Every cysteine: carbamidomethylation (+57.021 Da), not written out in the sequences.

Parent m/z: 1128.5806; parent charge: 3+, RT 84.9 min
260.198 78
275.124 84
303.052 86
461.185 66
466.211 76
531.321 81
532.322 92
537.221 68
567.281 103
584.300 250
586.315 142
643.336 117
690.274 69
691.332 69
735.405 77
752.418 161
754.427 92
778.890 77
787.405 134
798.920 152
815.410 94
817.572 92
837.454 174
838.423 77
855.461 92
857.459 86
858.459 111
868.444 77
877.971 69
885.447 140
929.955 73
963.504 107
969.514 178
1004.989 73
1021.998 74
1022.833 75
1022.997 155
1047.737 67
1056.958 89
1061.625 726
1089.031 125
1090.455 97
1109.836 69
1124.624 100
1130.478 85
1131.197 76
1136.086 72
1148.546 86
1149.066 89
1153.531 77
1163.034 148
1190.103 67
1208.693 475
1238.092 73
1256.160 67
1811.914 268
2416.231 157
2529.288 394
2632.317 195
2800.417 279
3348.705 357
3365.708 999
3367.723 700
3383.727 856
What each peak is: 260.198 [y2]; 752.418 [y6]; 1061.625 [y9]; 531.321 [y9 2+]; 1208.693 [y10]; 798.920 [y13 2+]; 877.971 [y15 2+]; 1811.914 [y16]; 2529.288 [y22]; 2800.417 [y25]; 584.300 [b5]; 855.461 [b8]; 969.514 [b9]; 2632.317 [b24]; 735.405 [y6-NH3]; 567.281 [b5-NH3]; 837.454 [b8-H2O]; 838.423 [b8-NH3]; 3383.727 [p]
ID: EINNLGTINQSFQLGTGSWDFPLVTEYVIK
Reliability: strong
Mods: none
Molecular formula: C155H235N37O48
Precursor mass error: +3.4 ppm
Share of listed intensity explained: 44%
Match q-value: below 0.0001
Residues whose order the peaks leave open: E1-L5, G6-I8, Q10-L14, T16-G17, S18-D20, P22-V24, T25-V28, I29-K30

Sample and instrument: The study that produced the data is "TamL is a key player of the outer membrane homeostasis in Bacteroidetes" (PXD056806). Species: Flavobacterium johnsoniae. Sample details: medium: CYE medium. Digestion enzyme: trypsin. What were the spectra measured on? timsTOF Pro.